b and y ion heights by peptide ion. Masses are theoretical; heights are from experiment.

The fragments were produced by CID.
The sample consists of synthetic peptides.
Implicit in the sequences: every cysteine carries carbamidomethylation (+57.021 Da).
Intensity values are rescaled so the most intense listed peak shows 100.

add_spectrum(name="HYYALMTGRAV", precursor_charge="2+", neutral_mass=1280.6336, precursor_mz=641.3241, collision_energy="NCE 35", ions=[(301.130,37.0,"b2"),(402.246,9.0,"y4"),(464.193,8.0,"b3"),(503.294,14.0,"y5"),(535.230,11.0,"b4"),(547.266,20.0,"b9++"),(572.795,2.0,"y10++"),(582.785,17.0,"b10++"),(634.334,14.0,"y6"),(648.314,5.0,"b5"),(747.418,18.0,"y7"),(779.354,9.0,"b6"),(818.455,32.0,"y8"),(880.402,7.0,"b7"),(937.424,1.0,"b8"),(981.519,100.0,"y9"),(1144.582,24.0,"y10")])

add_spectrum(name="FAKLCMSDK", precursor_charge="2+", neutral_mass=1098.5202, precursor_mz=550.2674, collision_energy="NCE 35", ions=[(219.113,5.0,"b2"),(240.610,2.0,"y4++"),(262.140,3.0,"y2"),(347.208,8.0,"b3"),(349.172,8.0,"y3"),(441.215,100.0,"y7++"),(460.292,26.0,"b4"),(477.215,34.0,"b8++"),(480.212,8.0,"y4"),(620.323,5.0,"b5"),(640.243,50.0,"y5"),(751.363,14.0,"b6"),(753.327,90.0,"y6"),(838.395,4.0,"b7"),(881.422,28.0,"y7"),(952.459,7.0,"y8"),(953.422,26.0,"b8")])

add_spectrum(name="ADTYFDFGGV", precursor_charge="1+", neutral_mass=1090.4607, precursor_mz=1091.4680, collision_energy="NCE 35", ions=[(379.198,3.0,"y4"),(451.182,3.0,"b4"),(494.225,5.0,"y5"),(598.251,15.0,"b5"),(641.293,22.0,"y6"),(713.278,35.0,"b6"),(804.356,12.0,"y7"),(860.346,100.0,"b7"),(905.404,8.0,"y8"),(917.368,66.0,"b8"),(974.389,82.0,"b9")])

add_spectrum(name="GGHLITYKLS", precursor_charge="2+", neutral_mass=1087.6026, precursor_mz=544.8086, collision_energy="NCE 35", ions=[(219.134,6.0,"y2"),(252.109,15.0,"b3"),(347.229,5.0,"y3"),(365.193,19.0,"b4"),(435.745,12.0,"b8++"),(478.277,43.0,"b5"),(487.787,28.0,"y8++"),(492.287,100.0,"b9++"),(510.292,6.0,"y4"),(579.325,7.0,"b6"),(611.340,20.0,"y5"),(724.424,34.0,"y6"),(742.388,16.0,"b7"),(837.508,11.0,"y7"),(870.483,15.0,"b8"),(983.567,2.0,"b9")])

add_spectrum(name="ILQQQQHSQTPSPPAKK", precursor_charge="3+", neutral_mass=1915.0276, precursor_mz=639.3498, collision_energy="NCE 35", ions=[(227.175,8.0,"b2"),(270.679,1.0,"y5++"),(355.234,6.0,"b3"),(362.721,13.0,"y7++"),(413.245,5.0,"y8++"),(443.298,2.0,"y4"),(482.254,3.0,"b8++"),(483.293,4.0,"b4"),(520.790,6.0,"y10++"),(540.350,19.0,"y5"),(546.283,17.0,"b9++"),(589.320,11.0,"y11++"),(596.807,23.0,"b10++"),(611.351,7.0,"b5"),(627.382,23.0,"y6"),(645.333,3.0,"b11++"),(653.349,4.0,"y12++"),(688.849,2.0,"b12++"),(717.378,13.0,"y13++"),(724.435,52.0,"y7"),(737.376,1.0,"b13++"),(739.410,2.0,"b6"),(781.408,42.0,"y14++"),(821.421,8.0,"b15++"),(825.483,11.0,"y8"),(845.437,100.0,"y15++"),(876.469,6.0,"b7"),(885.468,5.0,"b16++"),(901.979,19.0,"y16++"),(953.541,1.0,"y9"),(963.501,1.0,"b8"),(1040.573,1.0,"y10"),(1091.559,3.0,"b9"),(1192.607,8.0,"b10")])